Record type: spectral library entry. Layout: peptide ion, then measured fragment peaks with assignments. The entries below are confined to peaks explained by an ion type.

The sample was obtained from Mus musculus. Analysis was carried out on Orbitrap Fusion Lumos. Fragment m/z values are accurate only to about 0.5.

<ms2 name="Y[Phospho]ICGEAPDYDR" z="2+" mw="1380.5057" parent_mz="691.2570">
<peaks>
  <pt moz="136.08" rel="8529" assignment="imm Y"/>
  <pt moz="157.04" rel="939" assignment="y(1)-H2O"/>
  <pt moz="175.12" rel="3784" assignment="y(1)"/>
  <pt moz="290.08" rel="1630" assignment="y(2)"/>
  <pt moz="333.09" rel="753" assignment="y(5)++"/>
  <pt moz="432.21" rel="966" assignment="a(3)"/>
  <pt moz="453.13" rel="2881" assignment="y(3)"/>
  <pt moz="454.12" rel="1107" assignment="y(3) isotope"/>
  <pt moz="569.75" rel="2048" assignment="y(10)++"/>
  <pt moz="648.21" rel="783" assignment="y(5)-NH3"/>
  <pt moz="665.24" rel="3764" assignment="y(5)"/>
  <pt moz="666.21" rel="1148" assignment="y(5) isotope"/>
  <pt moz="736.20" rel="3386" assignment="y(6)"/>
  <pt moz="737.16" rel="1405" assignment="y(6) isotope"/>
  <pt moz="922.33" rel="1641" assignment="y(8)"/>
  <pt moz="923.24" rel="1062" assignment="y(8) isotope"/>
  <pt moz="1025.32" rel="9999" assignment="y(9)"/>
  <pt moz="1026.29" rel="5022" assignment="y(9) isotope"/>
  <pt moz="1138.34" rel="663" assignment="y(10)"/>
</peaks>
</ms2>
Confidence: 0.99

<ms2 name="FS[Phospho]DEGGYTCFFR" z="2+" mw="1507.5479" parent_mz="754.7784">
<peaks>
  <pt moz="136.08" rel="3291" assignment="imm Y"/>
  <pt moz="157.15" rel="1651" assignment="y(1)-H2O"/>
  <pt moz="175.06" rel="4814" assignment="y(1)"/>
  <pt moz="217.09" rel="3230" assignment="b(2)-H3PO4"/>
  <pt moz="332.03" rel="3693" assignment="b(3)-H3PO4"/>
  <pt moz="469.19" rel="2334" assignment="y(3)"/>
  <pt moz="518.20" rel="1273" assignment="b(5)-H3PO4"/>
  <pt moz="572.08" rel="1957" assignment="y(4)"/>
  <pt moz="673.19" rel="3444" assignment="y(5) or b(6)"/>
  <pt moz="836.30" rel="1815" assignment="y(6) or b(7)"/>
  <pt moz="893.29" rel="3159" assignment="y(7)"/>
  <pt moz="894.37" rel="1730" assignment="y(7) isotope"/>
  <pt moz="950.27" rel="9999" assignment="y(8)"/>
  <pt moz="951.29" rel="3772" assignment="y(8) isotope"/>
  <pt moz="1079.39" rel="4130" assignment="y(9)"/>
  <pt moz="1080.38" rel="1360" assignment="y(9) isotope"/>
  <pt moz="1194.49" rel="4018" assignment="y(10)"/>
  <pt moz="1195.44" rel="2649" assignment="y(10) isotope"/>
  <pt moz="1263.38" rel="1324" assignment="y(11)-H3PO4"/>
</peaks>
</ms2>
Confidence: 0.90

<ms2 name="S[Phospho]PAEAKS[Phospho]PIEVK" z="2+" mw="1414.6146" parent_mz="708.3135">
<peaks>
  <pt moz="129.12" rel="6572" assignment="y(1)-H2O"/>
  <pt moz="147.09" rel="3078" assignment="y(1)"/>
  <pt moz="167.12" rel="1093" assignment="b(2)-H3PO4"/>
  <pt moz="228.20" rel="781" assignment="y(2)-H2O"/>
  <pt moz="238.17" rel="9999" assignment="b(3)-H3PO4"/>
  <pt moz="246.13" rel="3740" assignment="y(2)"/>
  <pt moz="357.19" rel="1443" assignment="y(3)-H2O"/>
  <pt moz="367.16" rel="1395" assignment="b(4)-H3PO4"/>
  <pt moz="375.03" rel="1463" assignment="y(3)"/>
  <pt moz="438.18" rel="677" assignment="b(5)-H3PO4"/>
  <pt moz="472.24" rel="3508" assignment="b(9)-H3PO4++"/>
  <pt moz="508.27" rel="699" assignment="a(5)"/>
  <pt moz="566.28" rel="886" assignment="b(6)-H3PO4"/>
  <pt moz="576.27" rel="1245" assignment="y(10)++ or y(11)-H3PO4++"/>
  <pt moz="585.40" rel="3479" assignment="y(5)"/>
  <pt moz="624.94" rel="1092" assignment="y(11)++"/>
  <pt moz="635.40" rel="722" assignment="b(11)++"/>
  <pt moz="654.40" rel="2350" assignment="y(6)-H3PO4"/>
  <pt moz="655.42" rel="713" assignment="y(6)-H3PO4 isotope"/>
  <pt moz="659.32" rel="1615" assignment="precursor-H3PO4++"/>
  <pt moz="782.36" rel="1048" assignment="y(7)-H3PO4"/>
  <pt moz="853.35" rel="1092" assignment="y(8)-H3PO4"/>
  <pt moz="951.43" rel="740" assignment="y(8)"/>
  <pt moz="982.53" rel="2322" assignment="y(9)-H3PO4"/>
  <pt moz="983.48" rel="913" assignment="y(9)-H3PO4 isotope"/>
</peaks>
</ms2>
Confidence: 0.99